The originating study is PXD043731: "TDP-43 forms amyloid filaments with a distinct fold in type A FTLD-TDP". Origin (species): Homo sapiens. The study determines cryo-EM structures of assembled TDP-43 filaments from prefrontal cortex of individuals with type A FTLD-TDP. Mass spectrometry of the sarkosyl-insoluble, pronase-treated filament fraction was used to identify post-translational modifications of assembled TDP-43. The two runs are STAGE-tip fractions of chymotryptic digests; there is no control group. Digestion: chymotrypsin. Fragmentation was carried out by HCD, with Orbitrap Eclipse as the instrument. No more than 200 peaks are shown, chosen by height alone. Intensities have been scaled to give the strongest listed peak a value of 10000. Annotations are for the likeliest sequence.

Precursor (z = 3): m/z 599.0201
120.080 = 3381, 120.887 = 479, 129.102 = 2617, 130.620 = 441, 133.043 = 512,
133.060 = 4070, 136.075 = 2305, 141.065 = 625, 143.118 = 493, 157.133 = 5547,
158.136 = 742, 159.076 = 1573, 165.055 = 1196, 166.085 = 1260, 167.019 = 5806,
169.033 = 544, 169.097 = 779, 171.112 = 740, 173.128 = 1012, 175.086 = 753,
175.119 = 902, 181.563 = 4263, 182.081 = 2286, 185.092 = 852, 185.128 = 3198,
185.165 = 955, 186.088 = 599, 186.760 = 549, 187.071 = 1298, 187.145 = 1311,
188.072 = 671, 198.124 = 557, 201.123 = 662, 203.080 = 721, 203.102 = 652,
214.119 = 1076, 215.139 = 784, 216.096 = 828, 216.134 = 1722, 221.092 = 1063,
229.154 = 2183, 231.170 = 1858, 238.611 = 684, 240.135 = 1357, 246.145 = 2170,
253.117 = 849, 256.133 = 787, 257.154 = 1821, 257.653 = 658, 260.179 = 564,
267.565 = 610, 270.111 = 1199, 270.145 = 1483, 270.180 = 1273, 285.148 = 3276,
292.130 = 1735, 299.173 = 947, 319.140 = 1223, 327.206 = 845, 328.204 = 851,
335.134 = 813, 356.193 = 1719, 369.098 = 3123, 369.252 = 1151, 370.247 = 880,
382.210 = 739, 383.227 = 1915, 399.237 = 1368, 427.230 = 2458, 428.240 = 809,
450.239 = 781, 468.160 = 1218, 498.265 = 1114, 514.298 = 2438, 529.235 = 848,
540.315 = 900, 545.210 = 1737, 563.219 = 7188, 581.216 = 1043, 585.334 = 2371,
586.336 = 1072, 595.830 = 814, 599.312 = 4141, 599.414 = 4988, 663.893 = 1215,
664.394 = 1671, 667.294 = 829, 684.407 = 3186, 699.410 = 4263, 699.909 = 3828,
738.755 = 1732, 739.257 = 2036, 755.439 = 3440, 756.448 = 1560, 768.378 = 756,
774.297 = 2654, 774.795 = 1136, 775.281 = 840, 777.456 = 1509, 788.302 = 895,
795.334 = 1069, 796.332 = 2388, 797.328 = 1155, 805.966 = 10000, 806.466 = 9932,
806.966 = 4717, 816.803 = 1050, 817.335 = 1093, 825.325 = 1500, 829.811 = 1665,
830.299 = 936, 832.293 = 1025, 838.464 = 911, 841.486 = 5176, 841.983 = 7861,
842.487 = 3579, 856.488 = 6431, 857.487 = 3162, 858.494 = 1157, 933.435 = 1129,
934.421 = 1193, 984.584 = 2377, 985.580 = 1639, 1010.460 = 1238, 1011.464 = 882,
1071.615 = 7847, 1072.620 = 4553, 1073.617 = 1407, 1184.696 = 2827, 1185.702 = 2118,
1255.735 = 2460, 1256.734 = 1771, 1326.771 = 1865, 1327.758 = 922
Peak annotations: 805.966 y17 2+; 806.466 y17 2+ iso1; 841.983 y18 2+ iso1; 1071.615 y10; 856.488 y8; 157.133 a2; 841.486 y18 2+; 806.966 y17 2+ iso2; 1072.620 y10 iso1; 699.410 y14 2+; 699.909 y14 2+ iso1; 842.487 y18 2+ iso2; 755.439 y7; 185.128 b2; 684.407 y6; 857.487 y8 iso1; 1184.696 y11; 1255.735 y12; 514.298 y4; 984.584 y9; 585.334 y5; 1185.702 y11 iso1; 1326.771 y13; 1256.734 y12 iso1; 664.394 y13 2+ iso1; 985.580 y9 iso1; 756.448 y7 iso1; 777.456 y16 2+; 1073.617 y10 iso2; 399.237 y3-H2O; 663.893 y13 2+; 858.494 y8 iso2; 214.119 GGV internal; 586.336 y5 iso1; 299.173 b4; 175.119 y1; 540.315 b7; 158.136 a2 iso1; 257.653 y4 2+; 186.088 AGG internal
Sequence: LAGGVAAAISKTAVAPIER [0.99]
Modifications: none | Chemical formula: C79H139N23O24 | Monoisotopic mass: 1794.0363 Da | Precursor mass error: +1.2 ppm | Explained intensity: 47% | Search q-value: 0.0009 | From protein: ADP/ATP translocase 2 (SLC25A5, P05141) | Residues: 13-31 | Species: Homo sapiens | Measured neutral mass: 1794.038 Da | Order taken from the database: P16-E18